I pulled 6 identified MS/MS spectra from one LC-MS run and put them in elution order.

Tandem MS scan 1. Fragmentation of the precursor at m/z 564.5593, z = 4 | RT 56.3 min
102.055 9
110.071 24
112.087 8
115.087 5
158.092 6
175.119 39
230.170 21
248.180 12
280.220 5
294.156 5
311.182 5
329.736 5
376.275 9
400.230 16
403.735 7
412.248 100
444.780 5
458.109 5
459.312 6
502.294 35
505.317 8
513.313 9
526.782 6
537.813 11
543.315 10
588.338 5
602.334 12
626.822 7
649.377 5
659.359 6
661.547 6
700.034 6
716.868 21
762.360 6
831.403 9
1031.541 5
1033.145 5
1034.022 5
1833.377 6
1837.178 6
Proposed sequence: [TMT6plex]-K[TMT6plex]ATEDAEGGDGPRLPQR, 0.99
Molecular formula: C89[13C]8H161N27[15N]2O32
Backbone bonds with an ion: 10 of 16
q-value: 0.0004
Organism: Mus musculus
Measured neutral mass: 2254.208 Da
Order taken from the database: K1-A2, T3-E4, G11-R13, P15-Q16
Assigned peaks:
102.055 9 E immonium
110.071 24 n/a
112.087 8 R-NH3 immonium
115.087 5 n/a
158.092 6 y1-NH3
175.119 39 y1
230.170 21 cleaved tag
248.180 12 n/a
280.220 5 n/a
294.156 5 n/a
311.182 5 int. GPR
329.736 5 b2++
376.275 9 n/a
400.230 16 y3
403.735 7 y7-NH3++
412.248 100 y7++
444.780 5 b4++
458.109 5 n/a
459.312 6 n/a
502.294 35 b5++
505.317 8 n/a
513.313 9 y4
526.782 6 y10++
537.813 11 b6++
543.315 10 n/a
588.338 5 n/a
602.334 12 b7++
626.822 7 y12++
649.377 5 n/a
659.359 6 b9++
661.547 6 n/a
700.034 6 n/a
716.868 21 b10++
762.360 6 n/a
831.403 9 n/a
1031.541 5 n/a
1033.145 5 n/a
1034.022 5 n/a
1833.377 6 n/a
1837.178 6 n/a

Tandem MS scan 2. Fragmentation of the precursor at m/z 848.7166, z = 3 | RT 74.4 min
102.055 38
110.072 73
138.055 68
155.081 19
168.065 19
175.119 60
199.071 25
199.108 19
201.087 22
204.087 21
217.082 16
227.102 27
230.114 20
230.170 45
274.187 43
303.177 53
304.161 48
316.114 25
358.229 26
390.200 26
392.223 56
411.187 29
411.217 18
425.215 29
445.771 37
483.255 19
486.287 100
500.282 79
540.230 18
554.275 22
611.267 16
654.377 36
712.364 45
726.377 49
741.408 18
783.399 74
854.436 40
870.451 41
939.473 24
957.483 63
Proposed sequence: [TMT6plex]-C[Carbamidomethyl]PPGAHAC[Carbamidomethyl]GPC[Carbamidomethyl]LQSFQEDQR, 0.90
Molecular formula: C102[13C]4H163N32[15N]O34S3
Backbone bonds with an ion: 5 of 19
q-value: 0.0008
Organism: Mus musculus
Measured neutral mass: 2543.128 Da
Order taken from the database: P2-A5, A7-D18
Assigned peaks:
102.055 38 E immonium
110.072 73 H immonium
138.055 68 n/a
155.081 19 n/a
168.065 19 n/a
175.119 60 y1
199.071 25 n/a
199.108 19 n/a
201.087 22 n/a
204.087 21 n/a
217.082 16 n/a
227.102 27 n/a
230.114 20 n/a
230.170 45 cleaved tag
274.187 43 n/a
303.177 53 y2
304.161 48 n/a
316.114 25 n/a
358.229 26 n/a
390.200 26 b1
392.223 56 n/a
411.187 29 n/a
411.217 18 n/a
425.215 29 b6++
445.771 37 n/a
483.255 19 n/a
486.287 100 n/a
500.282 79 n/a
540.230 18 n/a
554.275 22 n/a
611.267 16 n/a
654.377 36 n/a
712.364 45 b5
726.377 49 n/a
741.408 18 n/a
783.399 74 n/a
854.436 40 n/a
870.451 41 n/a
939.473 24 n/a
957.483 63 n/a

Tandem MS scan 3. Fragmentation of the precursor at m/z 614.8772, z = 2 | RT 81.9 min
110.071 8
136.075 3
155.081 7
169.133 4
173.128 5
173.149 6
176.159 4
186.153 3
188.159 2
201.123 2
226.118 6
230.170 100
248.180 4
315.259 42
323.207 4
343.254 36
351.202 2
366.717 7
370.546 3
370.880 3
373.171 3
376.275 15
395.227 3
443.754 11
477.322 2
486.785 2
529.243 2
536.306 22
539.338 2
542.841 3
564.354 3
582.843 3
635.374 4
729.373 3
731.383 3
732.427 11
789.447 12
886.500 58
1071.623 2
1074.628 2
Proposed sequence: [TMT6plex]-IPGPVC[Carbamidomethyl]K[TMT6plex], 0.99
Molecular formula: C50[13C]8H99N11[15N]2O13S
Backbone bonds with an ion: 6 of 6
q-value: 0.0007
Organism: Mus musculus
Measured neutral mass: 1227.740 Da
Order taken from the database: none
Assigned peaks:
110.071 8 n/a
136.075 3 n/a
155.081 7 int. PG
169.133 4 n/a
173.128 5 n/a
173.149 6 n/a
176.159 4 n/a
186.153 3 n/a
188.159 2 n/a
201.123 2 n/a
226.118 6 n/a
230.170 100 cleaved tag
248.180 4 n/a
315.259 42 a1
323.207 4 n/a
343.254 36 b1
351.202 2 int. PGPV
366.717 7 y4++
370.546 3 n/a
370.880 3 n/a
373.171 3 n/a
376.275 15 y1
395.227 3 y5++
443.754 11 y6++
477.322 2 n/a
486.785 2 n/a
529.243 2 n/a
536.306 22 y2
539.338 2 n/a
542.841 3 n/a
564.354 3 n/a
582.843 3 n/a
635.374 4 y3
729.373 3 n/a
731.383 3 n/a
732.427 11 y4
789.447 12 y5
886.500 58 y6
1071.623 2 n/a
1074.628 2 n/a

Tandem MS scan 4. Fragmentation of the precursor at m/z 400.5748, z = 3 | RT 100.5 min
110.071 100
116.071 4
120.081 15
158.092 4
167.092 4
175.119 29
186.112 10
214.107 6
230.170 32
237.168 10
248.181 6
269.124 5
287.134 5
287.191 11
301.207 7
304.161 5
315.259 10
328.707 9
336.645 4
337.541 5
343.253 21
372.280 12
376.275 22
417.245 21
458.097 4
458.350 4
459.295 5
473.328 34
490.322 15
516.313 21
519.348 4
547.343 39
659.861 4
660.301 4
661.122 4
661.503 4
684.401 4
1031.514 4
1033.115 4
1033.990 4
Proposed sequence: [TMT6plex]-LFGHVLER, 0.99
Molecular formula: C53[13C]4H91N14[15N]O13
Backbone bonds with an ion: 7 of 7
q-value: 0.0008
Organism: Mus musculus
Measured neutral mass: 1198.703 Da
Order taken from the database: none
Assigned peaks:
110.071 100 H immonium
116.071 4 n/a
120.081 15 F immonium
158.092 4 y1-NH3
167.092 4 n/a
175.119 29 y1
186.112 10 n/a
214.107 6 n/a
230.170 32 cleaved tag
237.168 10 n/a
248.181 6 n/a
269.124 5 n/a
287.134 5 y2-NH3
287.191 11 n/a
301.207 7 n/a
304.161 5 y2
315.259 10 a1
328.707 9 n/a
336.645 4 n/a
337.541 5 n/a
343.253 21 b1
372.280 12 n/a
376.275 22 n/a
417.245 21 y3
458.097 4 n/a
458.350 4 n/a
459.295 5 n/a
473.328 34 n/a
490.322 15 b2
516.313 21 y4
519.348 4 a3
547.343 39 b3
659.861 4 n/a
660.301 4 n/a
661.122 4 n/a
661.503 4 n/a
684.401 4 b4
1031.514 4 n/a
1033.115 4 n/a
1033.990 4 n/a

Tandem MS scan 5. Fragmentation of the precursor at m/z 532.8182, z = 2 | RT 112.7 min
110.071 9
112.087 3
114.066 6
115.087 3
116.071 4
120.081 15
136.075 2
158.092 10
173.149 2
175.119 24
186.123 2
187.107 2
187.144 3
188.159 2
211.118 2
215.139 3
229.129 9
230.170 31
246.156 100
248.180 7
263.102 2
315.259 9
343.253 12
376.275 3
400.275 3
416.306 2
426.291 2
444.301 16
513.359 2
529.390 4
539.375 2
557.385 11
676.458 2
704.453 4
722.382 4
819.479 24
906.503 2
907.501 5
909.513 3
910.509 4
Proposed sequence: [TMT6plex]-LTIFDAR, 0.99
Molecular formula: C46[13C]4H82N11[15N]O13
Backbone bonds with an ion: 6 of 6
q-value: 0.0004
Organism: Mus musculus
Measured neutral mass: 1063.622 Da
Order taken from the database: none
Assigned peaks:
110.071 9 n/a
112.087 3 R-NH3 immonium
114.066 6 n/a
115.087 3 n/a
116.071 4 n/a
120.081 15 F immonium
136.075 2 n/a
158.092 10 y1-NH3
173.149 2 n/a
175.119 24 y1
186.123 2 n/a
187.107 2 n/a
187.144 3 int. TI-CO
188.159 2 n/a
211.118 2 n/a
215.139 3 int. TI
229.129 9 y2-NH3
230.170 31 cleaved tag
246.156 100 y2
248.180 7 n/a
263.102 2 int. FD
315.259 9 a1
343.253 12 b1
376.275 3 n/a
400.275 3 n/a
416.306 2 a2
426.291 2 b2-H2O
444.301 16 b2
513.359 2 n/a
529.390 4 a3
539.375 2 b3-H2O
557.385 11 b3
676.458 2 a4
704.453 4 b4
722.382 4 y6
819.479 24 b5
906.503 2 n/a
907.501 5 n/a
909.513 3 n/a
910.509 4 n/a

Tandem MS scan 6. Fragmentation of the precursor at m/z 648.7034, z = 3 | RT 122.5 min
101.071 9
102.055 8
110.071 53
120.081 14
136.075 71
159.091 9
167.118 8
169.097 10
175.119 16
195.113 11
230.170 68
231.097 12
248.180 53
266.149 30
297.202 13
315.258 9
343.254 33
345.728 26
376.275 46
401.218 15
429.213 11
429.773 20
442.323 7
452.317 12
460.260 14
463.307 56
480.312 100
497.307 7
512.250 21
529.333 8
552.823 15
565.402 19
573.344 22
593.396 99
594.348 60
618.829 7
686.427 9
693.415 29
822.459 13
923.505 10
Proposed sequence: [TMT6plex]-LHIPPAYTEVMSK[TMT6plex], 0.99
Molecular formula: C84[13C]8H148N18[15N]2O23S
Backbone bonds with an ion: 11 of 12
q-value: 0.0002
Organism: Mus musculus
Measured neutral mass: 1943.088 Da
Order taken from the database: P5-A6
Assigned peaks:
101.071 9 n/a
102.055 8 E immonium
110.071 53 H immonium
120.081 14 n/a
136.075 71 Y immonium
159.091 9 n/a
167.118 8 int. PP-CO
169.097 10 int. PA
175.119 16 n/a
195.113 11 int. PP
230.170 68 cleaved tag
231.097 12 int. TE
248.180 53 n/a
266.149 30 int. PPA
297.202 13 b3++
315.258 9 a1
343.254 33 b1
345.728 26 b4++
376.275 46 y1
401.218 15 n/a
429.213 11 int. PPAY
429.773 20 b6++
442.323 7 n/a
452.317 12 a2
460.260 14 n/a
463.307 56 y2
480.312 100 b2
497.307 7 n/a
512.250 21 n/a
529.333 8 n/a
552.823 15 b8-H2O++
565.402 19 a3
573.344 22 n/a
593.396 99 b3
594.348 60 y3
618.829 7 y9-H2O++
686.427 9 n/a
693.415 29 y4
822.459 13 y5
923.505 10 y6

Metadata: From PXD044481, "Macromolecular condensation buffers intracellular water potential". Sample origin: Mus musculus. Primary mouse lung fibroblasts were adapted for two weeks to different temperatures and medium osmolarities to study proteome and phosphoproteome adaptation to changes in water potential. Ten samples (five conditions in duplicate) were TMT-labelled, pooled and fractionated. The sample: material: primary lung fibroblasts; tmt channels: control, hypoosmotic, hyperosmotic, low temperature, high temperature (duplicates) mixed in one run. For digestion, trypsin was used. Instrument: Q Exactive; fragmentation: HCD.